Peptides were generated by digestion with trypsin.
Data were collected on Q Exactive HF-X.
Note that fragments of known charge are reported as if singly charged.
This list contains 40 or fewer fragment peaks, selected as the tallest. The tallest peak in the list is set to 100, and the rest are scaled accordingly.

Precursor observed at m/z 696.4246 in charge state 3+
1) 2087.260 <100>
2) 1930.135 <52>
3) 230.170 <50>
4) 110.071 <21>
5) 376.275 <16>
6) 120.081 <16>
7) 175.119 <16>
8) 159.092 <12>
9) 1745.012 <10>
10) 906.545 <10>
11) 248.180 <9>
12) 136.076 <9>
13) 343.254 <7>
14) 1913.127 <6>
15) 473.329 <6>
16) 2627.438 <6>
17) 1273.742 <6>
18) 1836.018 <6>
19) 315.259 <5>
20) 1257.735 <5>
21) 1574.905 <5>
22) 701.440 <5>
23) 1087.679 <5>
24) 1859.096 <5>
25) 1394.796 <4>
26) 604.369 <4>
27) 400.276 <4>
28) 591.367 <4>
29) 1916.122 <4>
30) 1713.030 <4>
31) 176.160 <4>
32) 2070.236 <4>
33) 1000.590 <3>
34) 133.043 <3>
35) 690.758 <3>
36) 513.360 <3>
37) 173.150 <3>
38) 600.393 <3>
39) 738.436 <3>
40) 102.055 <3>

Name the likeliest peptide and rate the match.
(+229.16)-LGLSTLGELK(+229.16)QNLSR
Confidence: 0.99
Close rivals: -

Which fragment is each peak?
102.055 immonium E; 175.119 y1; 230.170 intact tag; 315.259 a1; 343.254 b1; 400.276 b2; 513.360 b3; 600.393 b4; 701.440 b5; 1000.590 b8; 1087.679 y7; 1273.742 y9; 1574.905 y12; 1713.030 b12; 1745.012 y14; 2087.260 precursor

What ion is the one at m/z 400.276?
The peak at m/z 400.276 is the ion b2, which here means the first 2 residues (LG), charge 1+.